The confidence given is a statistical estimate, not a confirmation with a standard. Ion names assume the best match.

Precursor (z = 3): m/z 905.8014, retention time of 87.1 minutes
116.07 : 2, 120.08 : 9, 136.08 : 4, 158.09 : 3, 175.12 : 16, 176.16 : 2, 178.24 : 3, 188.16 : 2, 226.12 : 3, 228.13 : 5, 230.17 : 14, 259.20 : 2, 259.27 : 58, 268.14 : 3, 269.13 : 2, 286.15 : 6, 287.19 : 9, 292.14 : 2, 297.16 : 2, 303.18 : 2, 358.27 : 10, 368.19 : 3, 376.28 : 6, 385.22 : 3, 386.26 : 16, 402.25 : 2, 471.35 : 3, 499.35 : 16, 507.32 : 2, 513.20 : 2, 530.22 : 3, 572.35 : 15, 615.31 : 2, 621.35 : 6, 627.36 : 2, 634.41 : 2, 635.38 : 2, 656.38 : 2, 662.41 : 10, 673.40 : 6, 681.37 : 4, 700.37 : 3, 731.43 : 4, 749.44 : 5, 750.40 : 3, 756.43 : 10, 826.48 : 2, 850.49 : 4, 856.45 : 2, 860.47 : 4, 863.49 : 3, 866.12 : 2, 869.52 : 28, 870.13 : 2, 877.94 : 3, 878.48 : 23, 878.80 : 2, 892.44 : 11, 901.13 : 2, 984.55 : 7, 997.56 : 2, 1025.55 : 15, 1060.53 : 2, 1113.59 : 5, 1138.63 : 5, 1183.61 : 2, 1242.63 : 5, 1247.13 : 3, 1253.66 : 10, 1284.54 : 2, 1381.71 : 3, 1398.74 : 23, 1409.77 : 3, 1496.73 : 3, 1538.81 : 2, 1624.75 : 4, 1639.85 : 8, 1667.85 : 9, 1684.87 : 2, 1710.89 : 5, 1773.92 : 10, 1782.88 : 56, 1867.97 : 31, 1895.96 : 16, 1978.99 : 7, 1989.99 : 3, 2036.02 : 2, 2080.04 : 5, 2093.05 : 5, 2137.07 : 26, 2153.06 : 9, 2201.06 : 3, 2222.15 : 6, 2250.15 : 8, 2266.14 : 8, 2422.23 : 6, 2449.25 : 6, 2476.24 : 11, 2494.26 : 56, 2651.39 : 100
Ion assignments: [(120.08, "imm. F"), (136.08, "imm. Y"), (158.09, "y1-NH3"), (175.12, "y1"), (230.17, "whole tag"), (259.20, "a1"), (286.15, "y2-NH3"), (287.19, "b1"), (303.18, "y2"), (358.27, "a2"), (385.22, "y3-NH3"), (386.26, "b2"), (402.25, "y3"), (471.35, "a3"), (499.35, "b3"), (530.22, "int. DREE"), (572.35, "y5"), (634.41, "a4"), (656.38, "y6-NH3"), (662.41, "b4"), (673.40, "y6"), (731.43, "b5-H2O"), (749.44, "b5"), (756.43, "y7-CH4SO"), (850.49, "a6"), (860.47, "b6-H2O"), (869.52, "y8-CH4SO"), (878.48, "b6"), (984.55, "y9-CH4SO"), (997.56, "a7"), (1025.55, "b7"), (1113.59, "y10-CH4SO"), (1138.63, "b8"), (1242.63, "y11-CH4SO"), (1253.66, "b9"), (1398.74, "y12-CH4SO"), (1409.77, "b10"), (1538.81, "b11"), (1639.85, "a12"), (1667.85, "b12"), (1773.92, "y15-CH4SO"), (1782.88, "b13"), (1867.97, "a14"), (1895.96, "b14"), (1978.99, "b15-CH4SO"), (1989.99, "y17-CH4SO"), (2080.04, "b16-CH4SO"), (2137.07, "b17-CH4SO"), (2153.06, "y18-CH4SO"), (2201.06, "b17"), (2250.15, "b18-CH4SO"), (2266.14, "y19-CH4SO")]
Proposed peptides:
#1 (tmt)-GVIYSEFIDREEDIM(ox)TGIVQR, probability 99%
Mods: a TMT 6/10/11-plex tag on the N-terminus and oxidation on M15
Molecular formula: C116[13C]4H192N29[15N]O39S
Calculated monoisotopic mass: 2714.3788 Da
Error: +1.3 ppm
Bond coverage: 20 of 20
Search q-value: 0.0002
Protein match: Transcription termination/antitermination protein NusA (nusA, P32727)
Precursor neutral mass: 2714.382 Da
Residues the ladder does not order: none

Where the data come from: The sample was taken from Bacillus subtilis PY79. Sample conditions: strain: PY79; material: mature spores; extract: high pH reversed-phase peptide fraction; fraction: 2. Enzyme: trypsin. Acquisition instrument: Orbitrap Fusion.